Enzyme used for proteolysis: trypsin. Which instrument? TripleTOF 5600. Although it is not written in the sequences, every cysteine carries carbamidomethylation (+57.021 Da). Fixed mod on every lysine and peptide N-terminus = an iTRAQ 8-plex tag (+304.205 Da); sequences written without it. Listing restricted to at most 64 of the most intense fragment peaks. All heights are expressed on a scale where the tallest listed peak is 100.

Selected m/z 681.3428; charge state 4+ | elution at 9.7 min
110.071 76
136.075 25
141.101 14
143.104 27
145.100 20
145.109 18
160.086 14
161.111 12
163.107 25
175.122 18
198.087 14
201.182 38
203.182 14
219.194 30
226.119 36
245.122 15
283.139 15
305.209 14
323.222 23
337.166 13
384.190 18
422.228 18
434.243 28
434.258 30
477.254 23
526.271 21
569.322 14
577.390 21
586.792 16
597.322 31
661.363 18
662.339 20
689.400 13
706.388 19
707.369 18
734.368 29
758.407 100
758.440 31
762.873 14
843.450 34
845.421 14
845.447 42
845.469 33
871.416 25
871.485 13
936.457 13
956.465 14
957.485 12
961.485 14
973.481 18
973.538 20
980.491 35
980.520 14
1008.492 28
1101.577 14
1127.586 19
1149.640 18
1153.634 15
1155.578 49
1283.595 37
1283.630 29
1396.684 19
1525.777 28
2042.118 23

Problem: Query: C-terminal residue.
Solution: R, arginine.

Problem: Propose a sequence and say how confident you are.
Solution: {"EYHHHFQLQPQQSPANTLSR": "99%"}

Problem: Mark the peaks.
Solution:
- immonium H, 110.071
- immonium Y, 136.075
- y1, 175.122
- y2-NH3, 245.122
- int. PAN, 283.139
- int. QSPA, 384.190
- b1, 434.258
- a2, 569.322
- b2, 597.322
- y6, 661.363
- a3, 706.388
- b3, 734.368
- y7, 758.407
- b9 2+, 762.873
- y8, 845.447
- y9-NH3, 956.465
- b5, 1008.492
- y10, 1101.577
- b6, 1155.578
- b7, 1283.630
- b8, 1396.684

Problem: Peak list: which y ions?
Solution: y1, y6, y7, y8 and y10.